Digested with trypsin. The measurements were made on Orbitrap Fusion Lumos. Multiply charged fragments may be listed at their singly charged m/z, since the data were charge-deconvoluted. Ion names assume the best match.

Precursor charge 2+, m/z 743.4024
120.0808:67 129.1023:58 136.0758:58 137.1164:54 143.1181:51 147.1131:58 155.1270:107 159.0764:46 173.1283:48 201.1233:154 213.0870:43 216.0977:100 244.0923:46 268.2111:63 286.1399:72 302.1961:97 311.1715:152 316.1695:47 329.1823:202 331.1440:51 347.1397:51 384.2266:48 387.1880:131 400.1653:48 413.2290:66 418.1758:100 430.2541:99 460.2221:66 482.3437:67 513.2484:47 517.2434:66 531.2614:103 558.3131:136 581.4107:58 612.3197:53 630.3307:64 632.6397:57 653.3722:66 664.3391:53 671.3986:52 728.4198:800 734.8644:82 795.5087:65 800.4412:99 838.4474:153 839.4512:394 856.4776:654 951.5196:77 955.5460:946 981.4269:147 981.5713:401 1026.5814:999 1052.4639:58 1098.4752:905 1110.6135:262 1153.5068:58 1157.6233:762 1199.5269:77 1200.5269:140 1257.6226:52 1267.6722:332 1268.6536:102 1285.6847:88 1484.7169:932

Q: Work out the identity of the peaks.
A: 120.0808: F immonium | 137.1164: y1-H2O | 155.1270: y1 | 173.1283: a2 | 201.1233: b2 | 216.0977: SQ internal | 302.1961: y2 | 311.1715: b3-H2O | 329.1823: b3 | 331.1440: QMA internal | 347.1397: SQM internal | 413.2290: y3-NH3 | 418.1758: SQMA internal | 430.2541: y3 | 460.2221: b4 | 513.2484: b5-H2O | 531.2614: b5 | 558.3131: y4 | 612.3197: b6-H2O | 630.3307: b6 | 671.3986: y5 | 728.4198: y6 | 839.4512: y7-NH3 | 856.4776: y7 | 955.5460: y8 | 1026.5814: y9 | 1157.6233: y10 | 1268.6536: y11-NH3 | 1285.6847: y11

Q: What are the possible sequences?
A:
1) LSQMAVQGLQQFK(+8), secure, 99%

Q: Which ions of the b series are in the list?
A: b2, b3, b4, b5 and b6.

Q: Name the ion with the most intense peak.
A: m/z 1026.5814 is identified as y9, representing the last 9 residues (AVQGLQQFK), charge 1+.

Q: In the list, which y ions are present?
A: y1, y2, y3, y4, y5, y6, y7, y8, y9, y10 and y11.

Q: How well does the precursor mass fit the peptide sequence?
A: Theoretical m/z = 743.4023, thus error = +0.1 ppm.